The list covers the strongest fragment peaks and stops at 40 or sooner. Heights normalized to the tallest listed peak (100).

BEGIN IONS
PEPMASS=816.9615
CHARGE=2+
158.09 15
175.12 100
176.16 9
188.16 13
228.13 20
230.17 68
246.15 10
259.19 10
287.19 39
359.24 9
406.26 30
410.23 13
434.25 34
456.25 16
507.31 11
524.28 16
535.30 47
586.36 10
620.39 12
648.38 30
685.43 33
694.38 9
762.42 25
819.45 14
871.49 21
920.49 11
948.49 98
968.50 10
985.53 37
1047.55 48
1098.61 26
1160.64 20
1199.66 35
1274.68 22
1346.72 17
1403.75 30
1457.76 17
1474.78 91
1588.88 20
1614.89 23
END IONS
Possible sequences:
1) (tmt)-GFTINGEVLNLAR [0.99]
Chemical formula: C70[13C]4H122N19[15N]O21 | Calculated mass: 1631.9198 Da | Precursor error: -6.9 ppm | Bonds covered: 12 of 12 | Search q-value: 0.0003 | Observed mass: 1631.908 Da | Order not fixed by the main ion series: none
Annotation: {"y1-NH3": 158.09, "y1": 175.12, "int(IN)": 228.13, "cleaved tag": 230.17, "y2": 246.15, "a1": 259.19, "b1": 287.19, "y3": 359.24, "a2": 406.26, "b2": 434.25, "y4-NH3": 456.25, "a3": 507.31, "b3": 535.30, "y5": 586.36, "a4": 620.39, "b4": 648.38, "y6": 685.43, "b5": 762.42, "b6": 819.45, "y8": 871.49, "a7": 920.49, "b7": 948.49, "y9-NH3": 968.50, "y9": 985.53, "b8": 1047.55, "y10": 1098.61, "b9": 1160.64, "y11": 1199.66, "b10": 1274.68, "y12": 1346.72}

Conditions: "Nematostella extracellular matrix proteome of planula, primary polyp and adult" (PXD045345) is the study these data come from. This one is from Nematostella vectensis. Conditions of this sample: material: decellularized mesoglea (extracellular matrix). Protease: trypsin. Spectrometer: Q Exactive.